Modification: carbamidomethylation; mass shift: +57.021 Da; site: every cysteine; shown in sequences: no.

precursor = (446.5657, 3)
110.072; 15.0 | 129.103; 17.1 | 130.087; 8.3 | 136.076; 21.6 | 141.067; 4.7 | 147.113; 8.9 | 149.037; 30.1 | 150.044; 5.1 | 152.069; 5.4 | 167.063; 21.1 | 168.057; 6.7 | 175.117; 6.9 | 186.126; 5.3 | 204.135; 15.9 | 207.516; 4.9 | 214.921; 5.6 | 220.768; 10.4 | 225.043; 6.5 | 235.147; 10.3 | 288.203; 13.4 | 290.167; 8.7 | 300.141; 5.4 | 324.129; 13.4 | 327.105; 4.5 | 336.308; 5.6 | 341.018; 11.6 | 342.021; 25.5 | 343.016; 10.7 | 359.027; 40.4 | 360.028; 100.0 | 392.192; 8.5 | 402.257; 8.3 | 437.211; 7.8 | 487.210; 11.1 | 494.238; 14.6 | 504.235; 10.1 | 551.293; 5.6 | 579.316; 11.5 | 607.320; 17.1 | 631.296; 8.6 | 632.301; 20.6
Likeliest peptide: GEHIGLVGANGEGK
Match confidence: 0.99
Chemical formula: C56H92N18O20
Intensity explained: 29%
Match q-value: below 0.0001
From protein: ABC transporter, ATP-binding protein (SPD_0671, A0A0H2ZN36)
Residues: 29-42
Taxon: Streptococcus pneumoniae
Precursor neutral mass: 1336.675 Da
Order not fixed by the main ion series: G1-H3, G8-A9, N10-E12
Assigned peaks: 147.11 is y1+, 204.14 is y2+, 504.24 is y5+, 632.30 is y7+, 324.13 is b3+, 437.21 is b4+, 494.24 is b5+, 607.32 is b6+, 129.10 is y1-H2O+, 130.09 is y1-NH3+, 186.13 is y2-H2O+, 487.21 is y5-NH3+, 110.07 is imm. H

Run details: Species in the dataset: Streptococcus pneumoniae TIGR4 and Streptococcus pneumoniae D39. Recorded for this sample: strain: D39; genotype: wild type; material: cell lysate; extract: size-exclusion fractions 4-5, >10 kDa, SDS-PAGE band. The digestion used trypsin. MS used: Q Exactive HF.